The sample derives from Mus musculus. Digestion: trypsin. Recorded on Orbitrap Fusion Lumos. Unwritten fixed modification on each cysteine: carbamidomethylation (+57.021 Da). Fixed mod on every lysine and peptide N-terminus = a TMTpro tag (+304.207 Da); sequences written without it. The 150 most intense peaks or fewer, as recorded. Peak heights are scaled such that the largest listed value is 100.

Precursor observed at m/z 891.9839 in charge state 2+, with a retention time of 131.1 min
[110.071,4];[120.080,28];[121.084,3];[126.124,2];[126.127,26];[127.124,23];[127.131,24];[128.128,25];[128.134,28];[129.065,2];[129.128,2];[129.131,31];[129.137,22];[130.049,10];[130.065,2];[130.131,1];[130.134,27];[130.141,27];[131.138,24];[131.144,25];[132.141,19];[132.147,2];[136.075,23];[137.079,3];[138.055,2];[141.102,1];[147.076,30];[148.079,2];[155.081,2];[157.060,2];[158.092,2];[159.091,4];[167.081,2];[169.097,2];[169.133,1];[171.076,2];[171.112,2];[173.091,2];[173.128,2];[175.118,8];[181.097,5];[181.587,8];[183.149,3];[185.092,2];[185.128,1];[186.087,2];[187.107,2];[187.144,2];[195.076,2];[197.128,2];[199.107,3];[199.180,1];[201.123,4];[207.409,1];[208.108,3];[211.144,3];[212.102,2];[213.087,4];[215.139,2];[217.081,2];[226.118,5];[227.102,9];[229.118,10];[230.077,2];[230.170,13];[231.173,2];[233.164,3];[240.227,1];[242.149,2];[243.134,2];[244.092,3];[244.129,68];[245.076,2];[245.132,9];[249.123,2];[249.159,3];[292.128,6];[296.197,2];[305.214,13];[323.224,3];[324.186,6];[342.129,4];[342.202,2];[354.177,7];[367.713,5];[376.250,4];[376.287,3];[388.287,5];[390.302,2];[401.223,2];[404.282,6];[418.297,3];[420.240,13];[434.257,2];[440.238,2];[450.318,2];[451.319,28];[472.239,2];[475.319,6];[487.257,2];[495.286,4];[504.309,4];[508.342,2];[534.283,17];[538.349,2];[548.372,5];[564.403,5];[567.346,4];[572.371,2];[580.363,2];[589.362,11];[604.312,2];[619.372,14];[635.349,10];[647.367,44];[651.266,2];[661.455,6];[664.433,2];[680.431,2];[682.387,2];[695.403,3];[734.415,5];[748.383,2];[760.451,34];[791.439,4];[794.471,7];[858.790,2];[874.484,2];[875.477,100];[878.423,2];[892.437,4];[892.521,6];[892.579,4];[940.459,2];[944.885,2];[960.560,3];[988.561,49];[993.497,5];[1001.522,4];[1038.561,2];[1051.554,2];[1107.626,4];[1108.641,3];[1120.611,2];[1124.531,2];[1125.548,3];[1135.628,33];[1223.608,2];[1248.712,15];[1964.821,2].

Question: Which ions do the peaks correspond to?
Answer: immonium F (120.080), immonium F M+1 (121.084), reporter (126.124), reporter (126.127), reporter (127.124), reporter (127.131), reporter (128.128), reporter (128.134), y1-H2O (129.065), reporter (129.128), reporter (129.131), reporter (129.137), reporter (130.131), reporter (130.134), reporter (130.141), reporter (131.138), reporter (131.144), reporter (132.141), reporter (132.147), immonium Y (136.075), immonium Y M+1 (137.079), y1 (147.076), y1 M+1 (148.079), internal ID-CO (201.123), y2-H2O (226.118), y2-NH3 (227.102), internal ID (229.118), y2 (244.129), y2 M+1 (245.132), internal YQ (292.128), whole tag (305.214), internal IID (342.202), y3-H2O (354.177), b1 (420.240), b2 (534.283), a3 (619.372), b3 (647.367), b4 (760.451), b5 (875.477), a6 (960.560), b6 (988.561), b7 (1135.628), b8 (1248.712)

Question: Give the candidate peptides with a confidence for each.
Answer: DNIIDLFLYQPQ
Assignment confidence: 99%

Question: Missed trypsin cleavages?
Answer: No missed sites.

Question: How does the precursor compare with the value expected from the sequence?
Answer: A theoretical m/z of 891.9835 puts the error at +0.5 ppm.

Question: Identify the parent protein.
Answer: Eukaryotic translation initiation factor 3 subunit E (Eif3e, P60229), residues 230 to 241.

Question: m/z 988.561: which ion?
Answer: The peak at m/z 988.561 is the ion b6, which here means the first 6 residues (DNIIDL), charge 1+.